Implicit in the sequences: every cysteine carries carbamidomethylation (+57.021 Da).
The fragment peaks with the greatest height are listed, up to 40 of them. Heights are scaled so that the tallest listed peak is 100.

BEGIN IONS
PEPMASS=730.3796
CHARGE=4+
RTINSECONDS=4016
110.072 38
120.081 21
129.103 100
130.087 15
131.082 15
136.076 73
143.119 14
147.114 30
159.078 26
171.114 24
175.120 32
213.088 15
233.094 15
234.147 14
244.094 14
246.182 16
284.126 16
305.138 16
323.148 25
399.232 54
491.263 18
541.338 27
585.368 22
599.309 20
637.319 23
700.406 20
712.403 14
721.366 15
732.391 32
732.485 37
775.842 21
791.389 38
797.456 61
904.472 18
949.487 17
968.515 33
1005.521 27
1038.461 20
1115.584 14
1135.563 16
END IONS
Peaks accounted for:
m/z 110.07: imm H
m/z 131.08: a2
m/z 136.08: imm Y
m/z 159.08: b2
m/z 175.12: y1
m/z 399.23: y7^2+
m/z 700.41: y6
m/z 797.46: y7
m/z 1115.58: y20^2+
Call: SATPGSSTSIPHPHVTSADYKPPVTIDR
Confidence: 60%
Precursor neutral mass: 2917.489 Da

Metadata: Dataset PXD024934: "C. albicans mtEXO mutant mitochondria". Source species: Candida albicans. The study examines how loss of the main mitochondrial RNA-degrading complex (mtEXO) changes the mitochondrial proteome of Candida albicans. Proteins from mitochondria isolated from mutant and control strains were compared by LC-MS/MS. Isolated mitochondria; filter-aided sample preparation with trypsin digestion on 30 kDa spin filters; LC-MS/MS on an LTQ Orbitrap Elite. The peptides result from digestion with trypsin. Recorded with HCD fragmentation (instrument: LTQ Orbitrap Elite).